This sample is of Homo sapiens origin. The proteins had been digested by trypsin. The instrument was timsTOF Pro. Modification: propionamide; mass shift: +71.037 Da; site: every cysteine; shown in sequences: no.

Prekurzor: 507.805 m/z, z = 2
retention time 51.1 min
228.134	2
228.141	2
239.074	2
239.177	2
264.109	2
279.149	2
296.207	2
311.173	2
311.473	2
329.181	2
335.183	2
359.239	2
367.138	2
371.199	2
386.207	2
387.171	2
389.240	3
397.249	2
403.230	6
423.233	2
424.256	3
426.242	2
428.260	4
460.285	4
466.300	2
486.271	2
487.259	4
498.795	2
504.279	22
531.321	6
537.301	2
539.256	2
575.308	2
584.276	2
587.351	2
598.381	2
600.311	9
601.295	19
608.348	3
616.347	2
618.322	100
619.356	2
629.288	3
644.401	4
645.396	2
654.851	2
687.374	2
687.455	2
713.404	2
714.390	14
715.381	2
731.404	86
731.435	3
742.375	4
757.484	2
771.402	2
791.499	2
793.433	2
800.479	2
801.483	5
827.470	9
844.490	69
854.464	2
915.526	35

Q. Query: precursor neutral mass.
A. 1013.595 Da, where the mass equals 2 times (m/z − 1.00728).

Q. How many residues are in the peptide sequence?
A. It has 9 residues.

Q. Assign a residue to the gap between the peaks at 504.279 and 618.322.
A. The spacing of 114.043 matches asparagine (N), whose residue mass is 114.043.

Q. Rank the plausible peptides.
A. VALLNTLDR
Reliability: confident, 99%

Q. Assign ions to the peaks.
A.
y5	618.322
y6	731.404
y7	844.490
y8	915.526
y4	504.279
y5-NH3	601.295
y5-H2O	600.311
y7-NH3	827.470
y3	403.230
int LNT-H2O	311.173
y4-H2O	486.271
y3-NH3	386.207
int LNT	329.181
p-H2O(2+)	498.795
int LN	228.134

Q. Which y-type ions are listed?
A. y3, y4, y5, y6, y7 and y8.

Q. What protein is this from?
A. Serine/threonine-protein phosphatase 2A activator (PTPA, Q15257), residues 113 to 121.

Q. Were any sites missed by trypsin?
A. No missed cleavages.

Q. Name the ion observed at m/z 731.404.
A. That peak, m/z 731.404, is y6: the last 6 residues (LNTLDR), charge 1+.